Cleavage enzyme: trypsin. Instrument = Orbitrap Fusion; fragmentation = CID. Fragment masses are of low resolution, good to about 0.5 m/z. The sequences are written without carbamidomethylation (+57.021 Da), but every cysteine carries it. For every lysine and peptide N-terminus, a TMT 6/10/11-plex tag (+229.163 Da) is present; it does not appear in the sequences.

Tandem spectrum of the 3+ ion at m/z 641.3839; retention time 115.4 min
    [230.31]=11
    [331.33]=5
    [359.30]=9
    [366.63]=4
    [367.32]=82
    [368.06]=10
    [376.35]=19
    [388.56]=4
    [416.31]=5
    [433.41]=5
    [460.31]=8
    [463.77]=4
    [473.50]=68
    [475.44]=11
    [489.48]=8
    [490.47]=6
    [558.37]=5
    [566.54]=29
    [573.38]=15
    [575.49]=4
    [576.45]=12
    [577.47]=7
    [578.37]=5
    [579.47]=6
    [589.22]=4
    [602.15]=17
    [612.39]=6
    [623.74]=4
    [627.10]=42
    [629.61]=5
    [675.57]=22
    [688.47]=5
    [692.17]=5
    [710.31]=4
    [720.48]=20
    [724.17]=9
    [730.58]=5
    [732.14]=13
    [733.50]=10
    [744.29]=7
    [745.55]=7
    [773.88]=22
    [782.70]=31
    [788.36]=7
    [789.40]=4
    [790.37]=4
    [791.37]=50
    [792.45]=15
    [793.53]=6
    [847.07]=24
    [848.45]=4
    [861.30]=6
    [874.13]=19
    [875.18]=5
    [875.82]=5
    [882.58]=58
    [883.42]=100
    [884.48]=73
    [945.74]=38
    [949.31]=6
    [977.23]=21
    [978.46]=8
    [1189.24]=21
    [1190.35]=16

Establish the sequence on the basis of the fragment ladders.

The 3+ precursor at m/z 641.3839 corresponds to a neutral mass of 1921.130 Da.

y-ion series, C-terminus onward, starting at 19.018 (water plus a proton):
y1 376.35: +357.33 = K(+229.16)
y2 733.50: +357.15 = K(+229.16)
y3 848.45: +114.95 = D
y4 945.74: +97.29 = P
Remaining mass between the last y ion and MH+: 976.40 = a stretch of undetermined residues

Start at 1.007 (a proton) and follow the b series from the N-terminus:
b2 460.31: +459.30 = a mass that would fit D + D, or E + T, or M + V, after taking off the terminal +229.16
b3 573.38: +113.07 = L/I
b4 720.48: +147.10 = F
b5 791.37: +70.89 = A

The complement of y 945.74 lies 186.03 from b 791.37: W

Combined: (459.30 Da)LFAWPDKK. These steps give only the mass of each gap. Each L may be isoleucine.

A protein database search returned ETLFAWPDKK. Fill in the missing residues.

459.30 = (tmt)-ET (calculated 459.253)
Its calculated mass is 1921.128 Da, and the precursor gives 1921.130.

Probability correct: 99%
Matched peaks: [(331.33, "a1"), (359.30, "b1 or y1-NH3"), (367.32, "y2²⁺"), (376.35, "y1"), (460.31, "b2"), (473.50, "y4²⁺"), (489.48, "b6²⁺"), (566.54, "y5²⁺"), (573.38, "b3"), (602.15, "y6²⁺"), (675.57, "y7²⁺"), (720.48, "b4"), (732.14, "y8²⁺"), (733.50, "y2"), (782.70, "y9²⁺"), (791.37, "b5"), (792.45, "b5 M+1"), (848.45, "y3"), (945.74, "y4")]